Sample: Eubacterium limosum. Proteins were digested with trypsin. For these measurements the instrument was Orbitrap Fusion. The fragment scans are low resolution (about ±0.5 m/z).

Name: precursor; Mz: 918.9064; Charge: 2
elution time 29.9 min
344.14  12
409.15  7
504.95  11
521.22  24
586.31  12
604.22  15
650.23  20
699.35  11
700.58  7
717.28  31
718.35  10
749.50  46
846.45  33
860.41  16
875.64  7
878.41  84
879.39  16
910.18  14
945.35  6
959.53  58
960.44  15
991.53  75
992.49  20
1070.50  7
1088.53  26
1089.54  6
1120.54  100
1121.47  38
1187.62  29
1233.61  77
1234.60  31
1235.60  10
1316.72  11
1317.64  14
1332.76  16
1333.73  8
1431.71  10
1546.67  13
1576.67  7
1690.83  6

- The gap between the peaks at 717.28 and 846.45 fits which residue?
  A gap of 129.17 fits glutamate (E), residue mass 129.04.

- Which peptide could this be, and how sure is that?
  - MEDEVIEIEVEDDGSK (prob. 0.99)

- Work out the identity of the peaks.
  1120.54 y10; 878.41 y8; 1233.61 y11; 991.53 y9; 959.53 b8; 749.50 y7; 1121.47 y10 M+1; 846.45 b7; 717.28 b6; 1234.60 y11 M+1; 1187.62 b10; 1088.53 b9; 521.22 y5; 992.49 y9 M+1; 650.23 y6; 879.39 y8 M+1; 1332.76 y12; 860.41 y8-H2O; 604.22 b5; 960.44 b8 M+1; 910.18 precursor-H2O^2; 1546.67 b13; 586.31 b5-H2O; 1316.72 b11; 699.35 b6-H2O; 1431.71 b12; 718.35 b6 M+1; 1333.73 y12 M+1; 1070.50 b9-H2O; 1576.67 y14; 1690.83 b15; 1089.54 b9 M+1

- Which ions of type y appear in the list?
  y5, y6, y7, y8, y9, y10, y11, y12 and y14.